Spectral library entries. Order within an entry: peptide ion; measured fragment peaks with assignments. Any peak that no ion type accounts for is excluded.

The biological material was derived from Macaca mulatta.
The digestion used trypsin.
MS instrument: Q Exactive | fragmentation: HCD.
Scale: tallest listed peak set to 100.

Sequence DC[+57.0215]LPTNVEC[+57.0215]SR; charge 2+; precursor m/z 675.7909
102.055,2 = imm(E)
175.119,4 = y(1)
248.069,11 = a(2)
276.065,73 = b(2)
389.149,9 = b(3)
422.182,9 = y(3)
472.713,3 = y(8)-H2O(2+)
481.723,23 = y(8)(2+)
538.264,4 = y(9)(2+)
551.228,13 = y(4)
650.291,3 = y(5)
764.337,10 = y(6)
865.378,10 = y(7)
962.436,100 = y(8)
Match probability: 0.99

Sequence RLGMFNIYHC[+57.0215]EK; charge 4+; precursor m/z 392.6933
104.053,25 = imm(M)
110.072,9 = imm(H)
112.087,6 = imm(R-NH3)
120.081,100 = imm(F)
129.102,15 = y(1)-H2O
130.086,12 = y(1)-NH3
136.076,11 = imm(Y)
147.113,19 = y(1)
200.139,19 = internal NI-CO
228.134,3 = internal NI
242.197,3 = a(2)
262.118,15 = internal FN
270.191,5 = b(2)
287.125,4 = y(4)(2+)
298.095,5 = internal HC[+57.0215]
299.219,6 = a(3)
301.130,5 = internal YH
310.186,3 = b(3)-NH3
327.214,50 = b(3)
368.657,4 = y(5)(2+)
425.199,3 = y(6)(2+)
430.258,23 = a(4)
436.185,15 = y(3)
458.254,34 = b(4)
461.159,3 = internal YHC[+57.0215]
482.223,5 = y(7)(2+)
555.754,4 = y(8)(2+)
573.244,16 = y(4)
736.308,16 = y(5)
849.390,4 = y(6)
Match probability: 0.99

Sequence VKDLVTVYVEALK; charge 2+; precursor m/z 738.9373
102.055,3 = imm(E)
129.102,100 = y(1)-H2O
130.086,6 = y(1)-NH3
136.076,21 = imm(Y)
147.113,13 = y(1)
201.123,6 = internal VT
211.144,3 = b(2)-NH3
228.171,20 = b(2)
229.118,8 = internal DL
244.130,2 = internal KD
260.197,3 = y(2)
325.187,2 = b(3)-H2O
328.187,6 = internal DLV
331.233,7 = y(3)
343.197,16 = b(3)
357.212,5 = internal KDL
456.281,14 = b(4)
460.275,7 = y(4)
527.356,2 = a(5)
555.350,7 = b(5)
559.347,5 = y(5)
656.392,2 = b(6)
689.404,10 = y(12)(2+)
722.410,12 = y(6)
821.471,8 = y(7)
922.524,39 = y(8)
1021.595,23 = y(9)
1217.667,2 = b(11)
1249.704,26 = y(11)
Match probability: 0.99

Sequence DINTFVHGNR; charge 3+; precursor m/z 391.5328
110.072,18 = imm(H)
120.081,41 = imm(F)
175.119,11 = y(1)
201.123,100 = a(2)
229.118,5 = b(2)
242.125,18 = y(4)(2+)
291.658,4 = y(5)(2+)
345.154,5 = internal NTF-H2O
346.184,15 = y(3)
363.167,5 = internal NTF
365.194,8 = y(6)(2+)
415.716,8 = y(7)(2+)
463.732,5 = y(8)-H2O(2+)
464.226,10 = y(8)-NH3(2+)
472.739,6 = y(8)(2+)
483.242,34 = y(4)
582.311,17 = y(5)
729.380,14 = y(6)
Match probability: 0.99

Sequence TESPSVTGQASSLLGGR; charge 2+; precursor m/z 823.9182
157.097,3 = internal SP-CO
175.119,5 = y(1)
185.093,14 = internal SP
201.124,4 = internal VT
203.103,15 = a(2)
231.098,31 = b(2)
232.139,5 = y(2)
254.113,10 = internal SPS-H2O
266.150,12 = internal PSV-H2O
272.124,3 = internal SPS
284.161,12 = internal PSV
289.162,30 = y(3)
300.121,3 = b(3)-H2O
318.129,14 = b(3)
385.210,6 = internal PSVT
402.246,11 = y(4)
583.270,16 = b(6)-H2O
601.283,4 = b(6)
602.364,9 = y(6)
665.359,71 = y(14)(2+)
689.392,22 = y(7)
699.865,12 = y(15)-H2O(2+)
700.368,14 = y(15)-NH3(2+)
708.875,26 = y(15)(2+)
709.375,27 = y(15)(2+) M+1
759.351,3 = b(8)
760.433,33 = y(8)
815.405,4 = p-NH3(2+)
888.486,15 = y(9)
945.511,55 = y(10)
1046.559,100 = y(11)
1145.639,17 = y(12)
1232.650,12 = y(13)
Match probability: 0.99

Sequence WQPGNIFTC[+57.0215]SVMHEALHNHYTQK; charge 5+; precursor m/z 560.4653
110.072,11 = imm(H)
120.081,100 = imm(F)
129.102,9 = y(1)-H2O
130.086,5 = y(1)-NH3
133.043,4 = imm(C(cam))
147.112,5 = y(1)
159.092,22 = imm(W)
269.125,25 = internal PGN
298.118,12 = b(2)-NH3
315.145,14 = b(2)
376.220,5 = y(3)
382.209,8 = internal PGNI
464.227,4 = y(7)(2+)
539.279,4 = y(4)
583.263,16 = b(5)
618.952,8 = y(15)(3+)
652.631,15 = y(16)(3+)
679.317,6 = b(6)-NH3
689.333,6 = y(11)(2+)
696.345,19 = b(6)
701.654,7 = y(17)(3+)
754.859,8 = y(12)(2+)
790.385,6 = y(6)
847.907,15 = y(14)(2+)
927.923,7 = y(15)(2+)
928.422,10 = y(15)(2+) M+1
Match probability: 0.99